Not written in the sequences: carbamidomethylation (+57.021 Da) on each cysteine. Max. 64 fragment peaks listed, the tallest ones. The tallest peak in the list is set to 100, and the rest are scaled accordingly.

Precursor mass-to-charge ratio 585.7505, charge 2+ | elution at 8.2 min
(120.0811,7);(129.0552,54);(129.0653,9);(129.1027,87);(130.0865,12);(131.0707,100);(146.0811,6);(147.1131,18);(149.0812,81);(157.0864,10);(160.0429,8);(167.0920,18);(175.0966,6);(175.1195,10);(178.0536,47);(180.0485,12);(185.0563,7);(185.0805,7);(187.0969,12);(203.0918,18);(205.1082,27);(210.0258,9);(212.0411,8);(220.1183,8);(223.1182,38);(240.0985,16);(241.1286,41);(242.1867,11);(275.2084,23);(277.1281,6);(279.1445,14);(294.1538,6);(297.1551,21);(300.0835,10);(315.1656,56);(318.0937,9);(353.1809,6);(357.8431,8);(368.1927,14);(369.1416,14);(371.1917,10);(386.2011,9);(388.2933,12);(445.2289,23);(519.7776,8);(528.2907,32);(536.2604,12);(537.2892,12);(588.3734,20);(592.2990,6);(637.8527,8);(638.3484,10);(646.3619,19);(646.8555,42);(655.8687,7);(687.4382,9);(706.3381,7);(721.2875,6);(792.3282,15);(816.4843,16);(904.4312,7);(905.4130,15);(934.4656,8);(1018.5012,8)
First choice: DSDFNGTKASE
Assignment confidence: 0.90
Modified residues: none | Precursor mass error: +2.4 ppm | Share of listed intensity explained: 4% | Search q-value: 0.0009 | From protein: Myosin-11 (Myh11, O08638) | Species: Mus musculus | Precursor neutral mass: 1169.486 Da
Peak labels:
(120.0811,7) imm F;(129.0552,54) ?;(129.0653,9) ?;(129.1027,87) ?;(130.0865,12) ?;(131.0707,100) ?;(146.0811,6) ?;(147.1131,18) ?;(149.0812,81) ?;(157.0864,10) ?;(160.0429,8) ?;(167.0920,18) ?;(175.0966,6) ?;(175.1195,10) ?;(178.0536,47) ?;(180.0485,12) ?;(185.0563,7) b2-H2O;(185.0805,7) ?;(187.0969,12) ?;(203.0918,18) ?;(205.1082,27) ?;(210.0258,9) ?;(212.0411,8) ?;(220.1183,8) ?;(223.1182,38) ?;(240.0985,16) ?;(241.1286,41) ?;(242.1867,11) ?;(275.2084,23) ?;(277.1281,6) ?;(279.1445,14) ?;(294.1538,6) ?;(297.1551,21) ?;(300.0835,10) b3-H2O;(315.1656,56) ?;(318.0937,9) b3;(353.1809,6) ?;(357.8431,8) ?;(368.1927,14) ?;(369.1416,14) ?;(371.1917,10) ?;(386.2011,9) ?;(388.2933,12) ?;(445.2289,23) ?;(519.7776,8) ?;(528.2907,32) ?;(536.2604,12) ?;(537.2892,12) ?;(588.3734,20) ?;(592.2990,6) y6;(637.8527,8) ?;(638.3484,10) ?;(646.3619,19) ?;(646.8555,42) ?;(655.8687,7) ?;(687.4382,9) ?;(706.3381,7) y7;(721.2875,6) ?;(792.3282,15) ?;(816.4843,16) ?;(904.4312,7) ?;(905.4130,15) ?;(934.4656,8) ?;(1018.5012,8) ?

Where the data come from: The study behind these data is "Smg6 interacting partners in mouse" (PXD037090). Species of origin: Mus musculus. Conditions of this sample: material: testis lysate; treatment: immunoprecipitation with anti-SMG7. The sample was digested using trypsin. Peptides were fragmented with HCD and the spectra were recorded on LTQ Orbitrap Elite.